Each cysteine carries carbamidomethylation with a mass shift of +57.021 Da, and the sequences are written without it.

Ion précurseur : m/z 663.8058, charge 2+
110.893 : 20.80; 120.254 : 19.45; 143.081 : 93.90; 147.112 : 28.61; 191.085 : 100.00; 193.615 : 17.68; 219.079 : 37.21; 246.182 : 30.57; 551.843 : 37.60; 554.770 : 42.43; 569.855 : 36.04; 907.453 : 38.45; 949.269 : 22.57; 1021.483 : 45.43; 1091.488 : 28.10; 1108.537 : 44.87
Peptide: SMSNGDTMKEVK 90%
PTMs: none; Bond coverage: 5 of 11; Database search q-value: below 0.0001; From protein: Peptidyl-prolyl cis-trans isomerase (BATR1942_09585, A0ABM5LY82); Protein positions: 130-141; Precursor neutral mass: 1325.597 Da; Order not fixed by the main ion series: S1-M2, G5-E10
What each peak is:
110.893 : 20.80 ?; 120.254 : 19.45 ?; 143.081 : 93.90 ?; 147.112 : 28.61 y1; 191.085 : 100.00 a2; 193.615 : 17.68 ?; 219.079 : 37.21 b2; 246.182 : 30.57 y2; 551.843 : 37.60 ?; 554.770 : 42.43 y10++; 569.855 : 36.04 ?; 907.453 : 38.45 y8; 949.269 : 22.57 ?; 1021.483 : 45.43 y9; 1091.488 : 28.10 y10-NH3; 1108.537 : 44.87 y10

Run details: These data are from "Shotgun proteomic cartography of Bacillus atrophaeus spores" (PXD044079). The sample was sourced from Bacillus atrophaeus ATCC 9372. Experimental condition: strain: ATCC 9372; material: spores; extract: SDS-PAGE single band, trypsin digest. The peptides come from proteins digested with trypsin. The experiment used Q Exactive HF as its mass spectrometer.